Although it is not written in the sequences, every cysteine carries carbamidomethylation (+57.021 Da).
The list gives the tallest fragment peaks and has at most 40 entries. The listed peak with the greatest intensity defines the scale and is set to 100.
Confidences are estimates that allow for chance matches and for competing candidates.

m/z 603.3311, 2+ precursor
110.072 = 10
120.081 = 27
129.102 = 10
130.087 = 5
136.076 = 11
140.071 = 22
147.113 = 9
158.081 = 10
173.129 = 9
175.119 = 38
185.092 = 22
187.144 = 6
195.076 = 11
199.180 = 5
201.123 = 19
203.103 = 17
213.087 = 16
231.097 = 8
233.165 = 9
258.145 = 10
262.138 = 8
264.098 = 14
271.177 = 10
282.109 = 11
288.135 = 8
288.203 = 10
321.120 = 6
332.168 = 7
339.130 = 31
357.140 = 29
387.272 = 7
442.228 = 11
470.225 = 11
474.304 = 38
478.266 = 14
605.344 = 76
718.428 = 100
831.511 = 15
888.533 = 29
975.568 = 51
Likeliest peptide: ETSGLLMSVIR
Assignment confidence: secure
Modified residues: none; Chemical formula: C51H92N14O17S; Precursor error: -0.8 ppm; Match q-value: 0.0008; Neutral mass: 1204.648 Da
Marked peaks:
110.072 = 10 unknown
120.081 = 27 unknown
129.102 = 10 unknown
130.087 = 5 unknown
136.076 = 11 unknown
140.071 = 22 unknown
147.113 = 9 unknown
158.081 = 10 unknown
173.129 = 9 unknown
175.119 = 38 y1
185.092 = 22 unknown
187.144 = 6 unknown
195.076 = 11 unknown
199.180 = 5 unknown
201.123 = 19 unknown
203.103 = 17 a2
213.087 = 16 b2-H2O
231.097 = 8 b2
233.165 = 9 unknown
258.145 = 10 internal SGL
262.138 = 8 unknown
264.098 = 14 unknown
271.177 = 10 y2-NH3
282.109 = 11 unknown
288.135 = 8 unknown
288.203 = 10 y2
321.120 = 6 unknown
332.168 = 7 unknown
339.130 = 31 unknown
357.140 = 29 b4-H2O
387.272 = 7 y3
442.228 = 11 unknown
470.225 = 11 b5-H2O
474.304 = 38 y4
478.266 = 14 unknown
605.344 = 76 y5
718.428 = 100 y6
831.511 = 15 y7
888.533 = 29 y8
975.568 = 51 y9

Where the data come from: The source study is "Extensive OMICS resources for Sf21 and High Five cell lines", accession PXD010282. Species listed for the study: Spodoptera frugiperda and Trichoplusia ni. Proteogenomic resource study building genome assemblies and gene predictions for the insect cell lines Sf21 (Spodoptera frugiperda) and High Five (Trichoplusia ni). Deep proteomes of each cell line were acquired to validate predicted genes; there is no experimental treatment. The peptides come from proteins digested with trypsin. The software merged each recognised isotope cluster into one peak at charge 1.